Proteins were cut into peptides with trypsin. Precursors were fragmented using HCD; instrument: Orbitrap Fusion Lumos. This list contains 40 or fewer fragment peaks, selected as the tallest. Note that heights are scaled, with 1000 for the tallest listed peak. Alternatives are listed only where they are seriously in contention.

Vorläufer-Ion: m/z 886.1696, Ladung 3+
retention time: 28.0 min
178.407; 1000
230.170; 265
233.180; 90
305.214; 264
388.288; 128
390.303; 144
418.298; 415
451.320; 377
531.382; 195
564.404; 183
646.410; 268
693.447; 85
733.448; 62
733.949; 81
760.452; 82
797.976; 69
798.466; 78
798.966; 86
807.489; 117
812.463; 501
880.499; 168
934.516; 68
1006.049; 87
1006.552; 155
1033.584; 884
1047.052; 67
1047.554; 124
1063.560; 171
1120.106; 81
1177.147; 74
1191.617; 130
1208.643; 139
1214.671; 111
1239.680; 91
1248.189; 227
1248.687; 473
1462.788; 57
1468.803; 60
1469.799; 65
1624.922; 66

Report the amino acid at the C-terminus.
That is lysine (K).

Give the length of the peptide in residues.
It has 15 residues.

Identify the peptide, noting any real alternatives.
1. [TMTpro]-IIDNSSEQK[TMTpro]PENELK[TMTpro] (prob. 99%)

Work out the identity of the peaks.
y1 (451.320) | y2 (564.404) | y3 (693.447) | y4 (807.489) | y6 (1033.584) | y7(2+) (733.448) | y12(2+) (1006.049) | y14(2+) (1120.106) | b1 (418.298) | b2 (531.382) | b3 (646.410) | b4 (760.452) | b6 (934.516) | b7 (1063.560) | b8 (1191.617) | b9(2+) (812.463) | b13(2+) (1047.052) | a1 (390.303) | parent-NH3(3+) (880.499) | whole tag (305.214) | y7(2+)+i (733.949) | y12(2+)+i (1006.552) | b13(2+)+i (1047.554)

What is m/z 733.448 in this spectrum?
m/z 733.448, ion y7(2+), the last 7 residues (KPENELK), charge 2+.

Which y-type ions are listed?
y1, y2, y3, y4, y6, y7, y12 and y14.

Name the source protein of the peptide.
Probable JmjC domain-containing histone demethylation protein 2C (JMJD1C, Q15652), residues 388 to 402.

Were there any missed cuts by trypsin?
Count: 0.